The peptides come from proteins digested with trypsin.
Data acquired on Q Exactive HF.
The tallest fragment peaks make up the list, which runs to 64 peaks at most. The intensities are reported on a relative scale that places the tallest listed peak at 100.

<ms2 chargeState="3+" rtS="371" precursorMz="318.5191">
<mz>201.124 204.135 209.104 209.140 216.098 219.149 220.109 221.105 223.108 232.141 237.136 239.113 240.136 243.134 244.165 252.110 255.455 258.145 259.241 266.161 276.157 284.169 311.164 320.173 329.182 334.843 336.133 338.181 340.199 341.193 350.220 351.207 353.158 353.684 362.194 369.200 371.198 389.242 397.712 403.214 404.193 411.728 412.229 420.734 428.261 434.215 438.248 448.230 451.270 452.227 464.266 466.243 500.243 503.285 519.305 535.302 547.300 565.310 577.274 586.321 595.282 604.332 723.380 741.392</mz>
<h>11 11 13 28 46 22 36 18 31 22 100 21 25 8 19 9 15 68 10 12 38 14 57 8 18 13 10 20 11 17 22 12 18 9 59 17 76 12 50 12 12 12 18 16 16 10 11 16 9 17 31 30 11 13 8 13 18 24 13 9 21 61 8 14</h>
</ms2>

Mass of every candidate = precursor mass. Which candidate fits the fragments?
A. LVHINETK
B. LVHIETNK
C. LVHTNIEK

C.

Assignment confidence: firm, 99%
Fragment ions:
258.15  y2-H2O
276.16  y2
320.17  internal-VHT-H2O
329.18  internal-TNI
338.18  internal-VHT
350.22  b3
353.16  internal-HTN
362.19  y6-H2O++
371.20  y6++
389.24  y3
411.73  y7-H2O++
420.73  y7++
451.27  b4
452.23  internal-VHTN
466.24  internal-HTNI
503.29  y4
547.30  b5-H2O
565.31  b5
586.32  y5-H2O
604.33  y5
723.38  y6-H2O
741.39  y6